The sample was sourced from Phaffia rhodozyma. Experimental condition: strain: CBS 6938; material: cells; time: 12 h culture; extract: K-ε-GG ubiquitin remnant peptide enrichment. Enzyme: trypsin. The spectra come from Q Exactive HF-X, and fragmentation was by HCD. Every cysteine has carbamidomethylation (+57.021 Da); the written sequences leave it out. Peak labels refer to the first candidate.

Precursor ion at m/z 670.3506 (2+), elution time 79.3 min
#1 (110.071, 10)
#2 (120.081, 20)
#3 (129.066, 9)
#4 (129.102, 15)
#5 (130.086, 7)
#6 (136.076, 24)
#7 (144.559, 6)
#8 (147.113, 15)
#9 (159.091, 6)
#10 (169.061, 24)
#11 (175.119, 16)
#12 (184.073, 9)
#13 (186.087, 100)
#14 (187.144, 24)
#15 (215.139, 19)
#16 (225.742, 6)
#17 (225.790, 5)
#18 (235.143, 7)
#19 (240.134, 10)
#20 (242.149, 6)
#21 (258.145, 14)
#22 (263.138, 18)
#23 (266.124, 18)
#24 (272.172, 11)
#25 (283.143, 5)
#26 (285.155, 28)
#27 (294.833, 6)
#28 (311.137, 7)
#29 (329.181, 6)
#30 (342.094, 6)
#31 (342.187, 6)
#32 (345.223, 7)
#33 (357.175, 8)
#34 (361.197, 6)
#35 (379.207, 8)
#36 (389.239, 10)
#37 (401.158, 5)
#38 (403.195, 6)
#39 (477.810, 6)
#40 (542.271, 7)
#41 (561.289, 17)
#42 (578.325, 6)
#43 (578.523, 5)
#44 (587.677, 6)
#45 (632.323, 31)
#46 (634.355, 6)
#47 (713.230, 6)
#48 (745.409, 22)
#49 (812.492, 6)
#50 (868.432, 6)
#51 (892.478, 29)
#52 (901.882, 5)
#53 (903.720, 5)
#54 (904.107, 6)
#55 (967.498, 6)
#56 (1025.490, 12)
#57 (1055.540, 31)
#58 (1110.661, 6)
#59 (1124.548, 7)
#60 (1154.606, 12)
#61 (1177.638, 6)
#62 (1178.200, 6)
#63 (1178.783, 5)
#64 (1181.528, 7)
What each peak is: 147.113 is y(1) | 389.239 is y(3) | 561.289 is y(5) | 632.323 is y(6) | 745.409 is y(7) | 892.478 is y(8) | 1055.540 is y(9) | 1154.606 is y(10) | 186.087 is b(2) | 285.155 is b(3) | 129.102 is y(1)-H2O | 130.086 is y(1)-NH3 | 258.145 is y(2)-H2O | 169.061 is b(2)-NH3 | 129.066 is internal-AG | 235.143 is internal-VY-CO | 242.149 is internal-IAG | 263.138 is internal-VY | 283.143 is internal-YF-CO | 311.137 is internal-YF | 357.175 is internal-IAGD | 120.081 is imm. F | 136.076 is imm. Y
Top hit: GQVYFIAGDLEK
Certainty: 0.99
Modified residues: none; Mass error: +3.5 ppm; Taxon: Phaffia rhodozyma; Neutral mass: 1338.687 Da; Order not fixed by the main ion series: G1-Q2, G8-D9, L10-E11